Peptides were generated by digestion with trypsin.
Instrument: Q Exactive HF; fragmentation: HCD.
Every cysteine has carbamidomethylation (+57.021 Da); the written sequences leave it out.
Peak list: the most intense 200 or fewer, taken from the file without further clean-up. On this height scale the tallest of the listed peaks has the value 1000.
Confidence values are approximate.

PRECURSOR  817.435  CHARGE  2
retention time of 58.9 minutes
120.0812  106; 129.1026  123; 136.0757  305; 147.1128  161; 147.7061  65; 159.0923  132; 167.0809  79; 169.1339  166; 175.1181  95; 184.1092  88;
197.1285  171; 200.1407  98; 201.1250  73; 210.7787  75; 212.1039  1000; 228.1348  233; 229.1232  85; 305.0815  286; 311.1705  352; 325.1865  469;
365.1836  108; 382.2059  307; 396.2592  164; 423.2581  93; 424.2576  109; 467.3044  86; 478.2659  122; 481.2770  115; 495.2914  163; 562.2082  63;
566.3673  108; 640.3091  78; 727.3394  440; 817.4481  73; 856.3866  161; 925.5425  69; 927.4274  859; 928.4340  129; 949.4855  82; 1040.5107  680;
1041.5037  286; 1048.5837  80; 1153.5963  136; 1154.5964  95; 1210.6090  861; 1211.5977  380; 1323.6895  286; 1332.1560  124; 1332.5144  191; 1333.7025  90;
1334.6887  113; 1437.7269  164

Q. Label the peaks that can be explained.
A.
147.1128  y1
423.2581  y3
640.3091  y5
727.3394  y6
856.3866  y7
927.4274  y8
1040.5107  y9
1153.5963  y10
1210.6090  y11
1323.6895  y12
1437.7269  y13
197.1285  b2
311.1705  b3
424.2576  b4
481.2770  b5
1211.5977  b12
129.1026  y1-H2O
169.1339  a2
396.2592  a4
184.1092  internal PN-CO
200.1407  internal NL-CO
212.1039  internal PN
228.1348  internal NL
325.1865  internal PNL
382.2059  internal PNLG
495.2914  internal PNLGL
136.0757  Imm-Y
928.4340  y8 M+1
1154.5964  y10 M+1

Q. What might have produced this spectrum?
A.
1. VPNLGLIAESGCYLK: near certain, 99%

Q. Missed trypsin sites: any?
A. No missed sites.

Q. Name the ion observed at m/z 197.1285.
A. The identity of the m/z 197.1285 peak is b2: the first 2 residues (VP), charge 1+.

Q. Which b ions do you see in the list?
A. b2, b3, b4, b5 and b12.